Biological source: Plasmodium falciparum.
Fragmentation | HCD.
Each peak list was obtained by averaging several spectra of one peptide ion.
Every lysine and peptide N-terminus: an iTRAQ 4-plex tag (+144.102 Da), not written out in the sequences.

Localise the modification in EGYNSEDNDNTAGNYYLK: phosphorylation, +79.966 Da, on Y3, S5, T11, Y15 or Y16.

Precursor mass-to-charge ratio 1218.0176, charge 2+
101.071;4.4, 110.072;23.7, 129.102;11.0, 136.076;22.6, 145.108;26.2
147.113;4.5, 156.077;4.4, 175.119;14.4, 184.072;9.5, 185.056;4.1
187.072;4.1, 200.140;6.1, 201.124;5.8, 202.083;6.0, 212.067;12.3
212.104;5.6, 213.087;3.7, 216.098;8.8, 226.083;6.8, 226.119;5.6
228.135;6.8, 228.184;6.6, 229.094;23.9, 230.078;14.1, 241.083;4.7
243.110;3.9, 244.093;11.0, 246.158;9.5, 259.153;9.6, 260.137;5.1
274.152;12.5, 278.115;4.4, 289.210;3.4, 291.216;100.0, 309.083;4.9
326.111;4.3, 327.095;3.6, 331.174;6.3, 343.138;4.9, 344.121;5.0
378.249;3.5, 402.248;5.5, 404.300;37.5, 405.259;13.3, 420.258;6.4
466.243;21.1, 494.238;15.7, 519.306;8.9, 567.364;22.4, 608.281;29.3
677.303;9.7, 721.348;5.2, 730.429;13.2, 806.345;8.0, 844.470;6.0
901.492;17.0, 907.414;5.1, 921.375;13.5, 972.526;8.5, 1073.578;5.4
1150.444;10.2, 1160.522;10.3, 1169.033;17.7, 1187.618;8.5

Modified at S5: EGYNS(ph)EDNDNTAGNYYLK. Localization to S5 is in line with b_3 at 494.238 and b_4 at 608.281; localization to Y3 is not. The fragment evidence, y_8 at 1073.578 and y_9 at 1187.618, agrees with S5 but not with T11. A fit to y_4 at 730.429, y_6 at 901.492 and y_7 at 972.526 is obtained with S5 and not with Y15.

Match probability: 99%
Interpreted peaks:
291.22 → y_1
404.30 → y_2
608.28 → b_4
145.11 → tag ion
136.08 → Y immonium
567.36 → y_3
466.24 → a_3
1169.03 → p-H3PO4++
901.49 → y_6
494.24 → b_3
230.08 → internal DN
921.38 → b_7-H3PO4
730.43 → y_4
274.15 → b_1
1150.44 → b_9-H3PO4
677.30 → b_5-H3PO4
246.16 → a_1
216.10 → internal NT
972.53 → y_7
1187.62 → y_9
806.35 → b_6-H3PO4
331.17 → b_2
844.47 → y_5
202.08 → internal DN-CO
1073.58 → y_8
344.12 → internal NDN
278.12 → internal YN
243.11 → internal AGN